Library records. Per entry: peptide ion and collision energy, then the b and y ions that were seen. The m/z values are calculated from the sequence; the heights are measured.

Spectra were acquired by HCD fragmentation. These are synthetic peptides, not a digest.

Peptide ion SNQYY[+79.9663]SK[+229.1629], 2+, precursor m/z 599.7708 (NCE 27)
202.082	210	b2
330.141	480	b3
376.276	280	y1
435.204	240	y4^2+
463.308	769	y2
493.204	220	b4
499.233	659	y5^2+
556.255	90	y6^2+
706.337	999	y3
736.234	80	b5
869.401	849	y4

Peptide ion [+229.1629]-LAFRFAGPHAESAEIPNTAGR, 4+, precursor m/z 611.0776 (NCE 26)
303.178	20	y3
308.164	290	y6^2+
364.706	40	y7^2+
404.225	30	y4
409.571	40	b9^3+
433.250	20	b10^3+
476.265	110	b11^3+
496.798	30	b7^2+
505.275	60	b12^3+
518.268	70	y5
528.954	60	b13^3+
545.324	30	b8^2+
571.969	400	b14^3+
609.663	60	b15^3+
613.853	80	b9^2+
615.321	999	y6
649.372	30	b10^2+
713.893	40	b11^2+
728.405	80	y7
757.409	30	b12^2+
792.928	80	b13^2+
857.448	599	y8
913.991	150	b15^2+
928.485	30	y9
1015.517	50	y10
1144.559	20	y11

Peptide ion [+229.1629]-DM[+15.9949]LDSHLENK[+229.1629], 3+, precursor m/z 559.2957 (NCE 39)
345.197	190	b1
366.726	10	y4^2+
376.276	350	y1
435.256	140	y5^2+
472.721	150	b6^2+
478.772	120	y6^2+
490.319	709	y2
492.233	110	b2
529.263	30	b7^2+
536.285	10	y7^2+
592.827	20	y8^2+
605.317	50	b3
619.361	999	y3
720.344	280	b4
732.445	609	y4
807.376	260	b5
869.504	20	y5
944.435	20	b6
956.536	10	y6

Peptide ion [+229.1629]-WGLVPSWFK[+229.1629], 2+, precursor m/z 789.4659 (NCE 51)
376.276	220	y1
416.250	380	b1
473.271	999	b2
523.344	140	y2
586.355	360	b3
685.423	60	b4
709.423	30	y3
796.456	20	y4
893.508	30	y5

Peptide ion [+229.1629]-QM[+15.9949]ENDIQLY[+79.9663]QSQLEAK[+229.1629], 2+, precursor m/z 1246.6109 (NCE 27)
358.229	360	b1
376.276	849	y1
447.313	999	y2
505.264	170	b2
576.355	490	y3
634.307	260	b3
689.440	320	y4
748.350	190	b4
817.498	170	y5
863.377	929	b5
904.530	310	y6
976.461	500	b6
1032.589	250	y7
1068.000	60	y15^2+
1104.519	320	b7
1217.603	240	b8
1275.618	310	y8
1388.702	180	y9
1460.633	80	b9
1588.692	70	b10
1629.845	290	y11
1744.872	60	y12
1916.866	70	b13